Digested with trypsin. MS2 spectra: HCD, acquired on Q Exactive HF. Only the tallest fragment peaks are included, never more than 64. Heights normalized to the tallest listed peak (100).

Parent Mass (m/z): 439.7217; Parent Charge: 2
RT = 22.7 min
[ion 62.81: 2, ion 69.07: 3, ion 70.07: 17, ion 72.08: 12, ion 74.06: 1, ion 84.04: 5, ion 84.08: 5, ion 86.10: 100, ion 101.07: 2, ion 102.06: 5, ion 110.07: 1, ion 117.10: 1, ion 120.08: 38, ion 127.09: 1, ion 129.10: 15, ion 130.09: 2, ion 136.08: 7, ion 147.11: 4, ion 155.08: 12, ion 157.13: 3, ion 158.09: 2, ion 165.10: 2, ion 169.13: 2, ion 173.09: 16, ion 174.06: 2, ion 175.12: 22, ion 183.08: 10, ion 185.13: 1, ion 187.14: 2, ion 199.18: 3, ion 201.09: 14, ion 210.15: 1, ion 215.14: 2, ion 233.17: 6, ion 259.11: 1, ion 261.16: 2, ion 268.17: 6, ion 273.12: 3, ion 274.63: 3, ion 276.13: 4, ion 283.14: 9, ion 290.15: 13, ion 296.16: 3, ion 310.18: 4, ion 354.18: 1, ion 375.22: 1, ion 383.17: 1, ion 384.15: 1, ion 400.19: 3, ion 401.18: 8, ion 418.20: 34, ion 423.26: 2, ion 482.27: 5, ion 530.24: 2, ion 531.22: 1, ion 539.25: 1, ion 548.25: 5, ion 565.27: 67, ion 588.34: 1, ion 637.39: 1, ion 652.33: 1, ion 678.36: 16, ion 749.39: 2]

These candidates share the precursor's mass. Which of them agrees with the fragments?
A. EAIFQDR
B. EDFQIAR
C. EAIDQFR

Result: A, EAIFQDR. Matched b and y ions per candidate: 8 for A, 2 for B and 6 for C.

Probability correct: 99%
Annotation: 175.12 is y1, 290.15 is y2, 418.20 is y3, 565.27 is y4, 283.14 is y4^2, 678.36 is y5, 749.39 is y6, 201.09 is b2, 158.09 is y1-17, 273.12 is y2-17, 400.19 is y3-18, 401.18 is y3-17, 548.25 is y4-17, 274.63 is y4-17^2, 183.08 is b2-18, 296.16 is b3-18, 102.06 is a1, 173.09 is a2, 157.13 is internal-AI-28, 185.13 is internal-AI, 233.17 is internal-IF-28, 261.16 is internal-IF, 276.13 is internal-FQ, 84.04 is immonium E-18, 86.10 is immonium L/I, 101.07 is immonium Q, 120.08 is immonium F